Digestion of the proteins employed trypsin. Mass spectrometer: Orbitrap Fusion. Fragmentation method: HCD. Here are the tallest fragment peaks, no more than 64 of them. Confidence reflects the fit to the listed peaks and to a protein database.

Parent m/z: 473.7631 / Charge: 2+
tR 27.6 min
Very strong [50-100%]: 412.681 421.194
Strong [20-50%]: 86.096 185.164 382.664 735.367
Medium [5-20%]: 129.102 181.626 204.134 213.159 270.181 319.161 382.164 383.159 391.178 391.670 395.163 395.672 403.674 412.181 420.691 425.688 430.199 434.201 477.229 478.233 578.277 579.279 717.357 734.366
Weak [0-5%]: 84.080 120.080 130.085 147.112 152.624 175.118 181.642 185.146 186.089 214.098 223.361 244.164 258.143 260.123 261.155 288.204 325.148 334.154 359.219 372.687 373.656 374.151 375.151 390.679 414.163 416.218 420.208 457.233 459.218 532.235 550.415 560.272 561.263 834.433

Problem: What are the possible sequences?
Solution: VIGVTGTDGK
P(correct): 99%
Alternatives: none found

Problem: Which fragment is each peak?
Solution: 147.112 = y1, 204.134 = y2, 319.161 = y3, 420.208 = y4, 477.229 = y5, 578.277 = y6, 734.366 = y8, 213.159 = b2, 270.181 = b3, 129.102 = y1-H2O, 130.085 = y1-NH3, 459.218 = y5-H2O, 560.272 = y6-H2O, 185.164 = a2, 258.143 = int. GVT, 260.123 = int. TGT, 375.151 = int. TGTD, 84.080 = Imm-K-NH3, 86.096 = Imm-L/I

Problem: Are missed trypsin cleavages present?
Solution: Missed cleavages: none.

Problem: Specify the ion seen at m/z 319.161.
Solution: Peak m/z 319.161 -> y3: the last 3 residues (DGK), charge 1+.